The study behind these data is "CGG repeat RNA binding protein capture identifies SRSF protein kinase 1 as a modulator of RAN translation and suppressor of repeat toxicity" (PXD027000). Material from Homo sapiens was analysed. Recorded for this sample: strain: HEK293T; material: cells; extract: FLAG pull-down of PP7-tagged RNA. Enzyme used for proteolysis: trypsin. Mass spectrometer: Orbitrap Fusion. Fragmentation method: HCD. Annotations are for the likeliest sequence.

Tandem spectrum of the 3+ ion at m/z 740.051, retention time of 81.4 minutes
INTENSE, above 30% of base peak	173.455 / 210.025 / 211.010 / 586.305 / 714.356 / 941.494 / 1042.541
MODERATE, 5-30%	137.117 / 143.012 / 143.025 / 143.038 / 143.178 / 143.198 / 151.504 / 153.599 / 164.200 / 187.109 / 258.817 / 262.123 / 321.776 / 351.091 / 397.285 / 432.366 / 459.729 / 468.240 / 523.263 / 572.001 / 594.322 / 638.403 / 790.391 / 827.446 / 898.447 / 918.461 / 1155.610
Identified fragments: 586.305 y5, 714.356 y6 +Q, 827.446 y7 +L, 941.494 y8 +N, 1042.541 y9 +T, 1155.610 y10 +L, 468.240 b8(2+), 790.391 b7-NH3, 459.729 b8-NH3(2+), 523.263 b9-H2O(2+)
Peptide: QTIAHQQQQLTNLQMAAQR(+10), probability 90%
Molecular formula: C85[13C]6H154N28[15N]4O30S
Calculated monoisotopic mass: 2217.1312 Da
Matched intensity: 39%
Cleavages seen: 7 of 18
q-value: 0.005
From protein: Isoform 2 of Poly(U)-binding-splicing factor PUF60 (PUF60, Q9UHX1-2)
Taxon: Homo sapiens